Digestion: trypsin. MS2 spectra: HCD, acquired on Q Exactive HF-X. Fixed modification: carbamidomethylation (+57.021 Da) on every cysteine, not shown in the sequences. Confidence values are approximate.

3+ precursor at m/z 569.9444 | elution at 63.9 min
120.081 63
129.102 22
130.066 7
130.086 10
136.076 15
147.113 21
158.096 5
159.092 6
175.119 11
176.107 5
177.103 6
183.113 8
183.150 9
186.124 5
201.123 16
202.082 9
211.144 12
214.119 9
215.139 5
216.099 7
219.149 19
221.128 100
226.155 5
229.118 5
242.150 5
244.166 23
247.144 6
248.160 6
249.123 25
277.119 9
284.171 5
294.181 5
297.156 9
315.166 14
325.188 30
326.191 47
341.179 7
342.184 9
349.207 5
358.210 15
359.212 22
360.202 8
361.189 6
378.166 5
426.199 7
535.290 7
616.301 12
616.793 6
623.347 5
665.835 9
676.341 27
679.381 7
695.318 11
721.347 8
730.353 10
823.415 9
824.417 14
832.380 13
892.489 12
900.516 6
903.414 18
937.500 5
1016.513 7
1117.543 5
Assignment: TFEVNTLAHCWTTK
Confidence: confident
Other possibilities: nothing close
Modifications: only the fixed ones | Backbone bonds with an ion: 11 of 13 | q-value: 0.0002
Peak identities: imm. F (120.081) | y1-H2O (129.102) | y1-NH3 (130.086) | y1 (147.113) | imm. W (159.092) | VN-CO internal (186.124) | EV-CO internal (201.123) | VN internal (214.119) | TL internal (215.139) | NT internal (216.099) | a2 (221.128) | EV internal (229.118) | y2 (248.160) | b2 (249.123) | FE internal (277.119) | VNT-H2O internal (297.156) | VNT internal (315.166) | y3 (349.207) | b3 (378.166) | y4 (535.290) | y10^2+ (616.301) | y11^2+ (665.835) | y5 (695.318) | y12-H2O^2+ (721.347) | y12^2+ (730.353) | y6 (832.380) | y7 (903.414) | y9 (1117.543)